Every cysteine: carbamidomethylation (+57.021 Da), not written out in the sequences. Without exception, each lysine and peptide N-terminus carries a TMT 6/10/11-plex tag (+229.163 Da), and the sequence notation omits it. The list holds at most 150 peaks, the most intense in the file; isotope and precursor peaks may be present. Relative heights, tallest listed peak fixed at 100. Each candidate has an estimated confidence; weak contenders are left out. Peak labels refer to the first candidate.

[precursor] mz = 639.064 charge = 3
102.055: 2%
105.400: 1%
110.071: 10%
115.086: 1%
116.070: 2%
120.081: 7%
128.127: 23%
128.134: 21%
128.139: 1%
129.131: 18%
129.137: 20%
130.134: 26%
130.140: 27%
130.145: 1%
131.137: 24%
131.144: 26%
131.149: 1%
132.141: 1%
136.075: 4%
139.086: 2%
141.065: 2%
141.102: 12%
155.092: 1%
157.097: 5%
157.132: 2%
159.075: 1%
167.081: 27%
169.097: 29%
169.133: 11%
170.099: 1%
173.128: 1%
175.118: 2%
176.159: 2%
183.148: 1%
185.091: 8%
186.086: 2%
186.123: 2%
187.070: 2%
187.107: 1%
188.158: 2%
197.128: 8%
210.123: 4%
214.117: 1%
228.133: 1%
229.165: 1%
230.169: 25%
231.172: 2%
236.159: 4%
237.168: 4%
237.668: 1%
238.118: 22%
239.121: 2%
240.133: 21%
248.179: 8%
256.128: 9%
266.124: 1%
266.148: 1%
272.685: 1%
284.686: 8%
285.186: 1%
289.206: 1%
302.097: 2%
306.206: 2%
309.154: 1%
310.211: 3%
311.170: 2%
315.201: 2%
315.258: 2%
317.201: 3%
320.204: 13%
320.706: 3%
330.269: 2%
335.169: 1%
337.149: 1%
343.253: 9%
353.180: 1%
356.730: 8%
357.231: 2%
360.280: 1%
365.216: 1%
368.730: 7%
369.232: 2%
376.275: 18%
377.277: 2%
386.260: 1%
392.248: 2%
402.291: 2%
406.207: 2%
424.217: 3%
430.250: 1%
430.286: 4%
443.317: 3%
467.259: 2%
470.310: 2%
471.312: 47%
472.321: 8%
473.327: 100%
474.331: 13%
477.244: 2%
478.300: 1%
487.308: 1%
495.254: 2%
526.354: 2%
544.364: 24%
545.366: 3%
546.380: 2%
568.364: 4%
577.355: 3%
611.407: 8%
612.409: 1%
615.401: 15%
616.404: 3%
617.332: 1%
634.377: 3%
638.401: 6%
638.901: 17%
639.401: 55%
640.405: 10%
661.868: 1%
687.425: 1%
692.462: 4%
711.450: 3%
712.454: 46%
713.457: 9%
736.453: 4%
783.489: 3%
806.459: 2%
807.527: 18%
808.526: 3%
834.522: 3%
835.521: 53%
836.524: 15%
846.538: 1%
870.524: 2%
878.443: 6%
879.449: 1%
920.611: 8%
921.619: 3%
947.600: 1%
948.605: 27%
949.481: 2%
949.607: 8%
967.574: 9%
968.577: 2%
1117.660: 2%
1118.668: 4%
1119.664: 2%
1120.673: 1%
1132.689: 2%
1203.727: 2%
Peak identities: 128.127 -> reporter ion; 128.134 -> reporter ion; 128.139 -> reporter ion; 129.131 -> reporter ion; 129.137 -> reporter ion; 130.134 -> reporter ion; 130.140 -> reporter ion; 130.145 -> reporter ion; 131.137 -> reporter ion; 131.144 -> reporter ion; 131.149 -> reporter ion; 132.141 -> reporter ion isotope; 141.065 -> internal SA-H2O; 141.102 -> internal PA-CO; 157.097 -> internal PS-CO; 159.075 -> internal SA; 167.081 -> internal PS-H2O; 169.097 -> internal PA; 169.133 -> internal PV-CO; 170.099 -> internal PA isotope; 185.091 -> internal PS; 197.128 -> internal PV; 230.169 -> cleaved tag; 231.172 -> cleaved tag isotope; 237.168 -> y2++; 237.668 -> y2++ isotope; 238.118 -> internal PSA-H2O; 239.121 -> internal PSA-H2O isotope; 240.133 -> internal APA; 256.128 -> internal PSA; 266.148 -> internal PAP; 272.685 -> y3++; 310.211 -> internal PVI; 311.170 -> internal APAA; 315.258 -> a1; 343.253 -> b1; 353.180 -> internal PSAP; 356.730 -> y5++; 357.231 -> y5++ isotope; 365.216 -> internal PAPV; 376.275 -> y1; 377.277 -> y1 isotope; 392.248 -> y6++; 424.217 -> internal PSAPA; 443.317 -> a2; 471.312 -> b2; 473.327 -> y2; 474.331 -> y2 isotope; 478.300 -> internal PAPVI; 495.254 -> internal PSAPAA; 526.354 -> y3-H2O; 544.364 -> y3; 545.366 -> y3 isotope; 568.364 -> b3; 615.401 -> y4; 616.404 -> y4 isotope; 712.454 -> y5; 713.457 -> y5 isotope; 736.453 -> b5; 783.489 -> y6; 807.527 -> a6; 808.526 -> a6 isotope; 835.521 -> b6; 836.524 -> b6 isotope; 870.524 -> y7; 920.611 -> a7; 921.619 -> a7 isotope; 948.605 -> b7; 949.607 -> b7 isotope; 967.574 -> y8; 968.577 -> y8 isotope; 1132.689 -> b9; 1203.727 -> b10
Suggested sequence: LQPAPVIPSAPAAPK, probability 0.99
Modified residues: only the fixed ones
Elemental formula: C84[13C]8H153N19[15N]2O22
Monoisotopic mass: 1914.1708 Da
Share of listed intensity explained: 76%
Backbone bonds with an ion: 13 of 14
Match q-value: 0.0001
Protein's organism: Homo sapiens
Order not fixed by the main ion series: A4-P5

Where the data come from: organism=Homo sapiens. Sample conditions: strain: A549; material: cells; time: 3 days after transfection; medium: DMEM with 10% fetal calf serum; mixed conditions: siControl and siKMT9alpha knock-down, 4 replicates each. Protease: trypsin. The fragmentation method was HCD, and the measurements were made on Q Exactive.